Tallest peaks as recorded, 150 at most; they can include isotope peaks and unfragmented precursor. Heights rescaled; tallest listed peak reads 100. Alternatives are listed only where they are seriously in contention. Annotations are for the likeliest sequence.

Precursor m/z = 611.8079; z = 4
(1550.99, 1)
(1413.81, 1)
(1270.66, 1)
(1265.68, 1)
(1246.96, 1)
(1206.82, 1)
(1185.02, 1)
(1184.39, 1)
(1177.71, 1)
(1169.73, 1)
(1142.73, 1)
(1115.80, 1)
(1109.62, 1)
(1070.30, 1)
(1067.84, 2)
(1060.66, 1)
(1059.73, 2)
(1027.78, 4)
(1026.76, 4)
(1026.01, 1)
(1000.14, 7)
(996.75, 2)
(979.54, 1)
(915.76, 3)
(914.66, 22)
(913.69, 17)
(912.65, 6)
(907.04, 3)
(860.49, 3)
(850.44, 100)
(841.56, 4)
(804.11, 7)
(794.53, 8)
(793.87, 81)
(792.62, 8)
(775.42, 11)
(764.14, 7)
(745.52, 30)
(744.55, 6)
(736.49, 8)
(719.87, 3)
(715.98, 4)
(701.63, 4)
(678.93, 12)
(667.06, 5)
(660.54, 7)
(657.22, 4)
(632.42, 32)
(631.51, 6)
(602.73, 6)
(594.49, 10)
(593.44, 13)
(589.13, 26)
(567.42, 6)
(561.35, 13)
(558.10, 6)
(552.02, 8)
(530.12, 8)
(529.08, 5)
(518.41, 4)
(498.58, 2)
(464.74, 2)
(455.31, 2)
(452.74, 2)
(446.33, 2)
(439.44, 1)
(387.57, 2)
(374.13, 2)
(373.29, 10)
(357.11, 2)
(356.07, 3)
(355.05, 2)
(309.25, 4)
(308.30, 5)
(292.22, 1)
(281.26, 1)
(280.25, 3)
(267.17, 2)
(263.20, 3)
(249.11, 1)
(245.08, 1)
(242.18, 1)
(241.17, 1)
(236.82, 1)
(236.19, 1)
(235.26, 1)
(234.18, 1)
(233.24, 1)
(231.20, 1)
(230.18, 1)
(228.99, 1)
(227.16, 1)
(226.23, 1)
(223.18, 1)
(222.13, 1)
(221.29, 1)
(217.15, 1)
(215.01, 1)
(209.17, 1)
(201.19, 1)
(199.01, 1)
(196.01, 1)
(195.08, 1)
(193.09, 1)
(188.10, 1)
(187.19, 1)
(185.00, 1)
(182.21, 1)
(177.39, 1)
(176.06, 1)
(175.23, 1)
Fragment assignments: y4 561.35, y5 632.42, y6 745.52, y6²⁺ 373.29, b11²⁺ 678.93, b12²⁺ 736.49, b13²⁺ 793.87, b14²⁺ 850.44, b15²⁺ 907.04, b17²⁺ 1000.14, y12-H2O²⁺ 701.63
Peptide candidates: {"GYR(+10.01)R(+10.01)EEVDAFLDDIIADYQK(+8.01)": "99%"}
PTMs: a heavy SILAC label on R3, a heavy SILAC label on R4 and a heavy SILAC label on K20; Theoretical neutral mass: 2443.2014 Da; Mass error: +0.5 ppm; Explained intensity: 50%; Bond coverage: 7 of 19; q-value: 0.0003; Source protein: Cell cycle protein GpsB (gpsB, A6QGZ6); Species: Staphylococcus aureus

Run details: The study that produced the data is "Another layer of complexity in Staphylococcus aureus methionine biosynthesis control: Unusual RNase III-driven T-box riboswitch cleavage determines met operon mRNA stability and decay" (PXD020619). Species sampled: Staphylococcus aureus subsp. aureus str. Newman. Protein cleavage by trypsin. Fragment m/z values are accurate only to about 0.5.